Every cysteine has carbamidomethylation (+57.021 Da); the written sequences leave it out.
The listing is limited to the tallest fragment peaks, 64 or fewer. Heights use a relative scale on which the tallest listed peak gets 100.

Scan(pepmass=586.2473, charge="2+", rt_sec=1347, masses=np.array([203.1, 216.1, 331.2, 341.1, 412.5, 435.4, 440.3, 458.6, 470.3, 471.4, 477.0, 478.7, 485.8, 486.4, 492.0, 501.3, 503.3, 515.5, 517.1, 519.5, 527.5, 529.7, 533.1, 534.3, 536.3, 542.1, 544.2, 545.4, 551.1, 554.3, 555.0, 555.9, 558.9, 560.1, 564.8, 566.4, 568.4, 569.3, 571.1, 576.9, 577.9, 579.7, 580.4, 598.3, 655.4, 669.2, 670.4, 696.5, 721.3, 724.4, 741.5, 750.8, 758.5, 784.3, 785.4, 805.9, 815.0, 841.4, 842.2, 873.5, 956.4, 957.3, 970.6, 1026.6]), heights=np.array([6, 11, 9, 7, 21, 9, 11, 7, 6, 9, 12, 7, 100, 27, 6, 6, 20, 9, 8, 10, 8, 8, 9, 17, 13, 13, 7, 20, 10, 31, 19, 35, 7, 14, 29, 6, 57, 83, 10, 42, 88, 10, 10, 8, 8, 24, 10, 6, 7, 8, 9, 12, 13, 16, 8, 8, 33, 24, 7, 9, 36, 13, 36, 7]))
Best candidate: TNDGDSM(+15.99)IM(+15.99)R
Est. probability: 99%
Alternative assignments: none found
PTMs: oxidation on M7 and oxidation on M9; Elemental formula: C43H74N14O20S2; Theoretical neutral mass: 1170.4645 Da; Mass error: +13.2 ppm; Bonds covered: 5 of 9; Residues whose order the peaks leave open: T1-N2, S6-M7, I8-R10
Fragment matches: 576.9 [precursor-H2O++] | 956.4 [y8+] | 669.2 [y5+] | 841.4 [y7+] | 503.3 [b5+] | 784.3 [y6+] | 957.3 [y8+ 13C] | 216.1 [b2+] | 435.4 [y3+] | 331.2 [b3+] | 785.4 [y6+ 13C] | 478.7 [y8++]

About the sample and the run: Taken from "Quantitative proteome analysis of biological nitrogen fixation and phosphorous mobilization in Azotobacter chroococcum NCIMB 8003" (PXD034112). The sample: organism: Azotobacter chroococcum; strain: NCIMB 8003; material: cells. Digestion enzyme: trypsin. Acquisition: CID on Orbitrap Fusion. The fragment scans are low resolution (about ±0.5 m/z).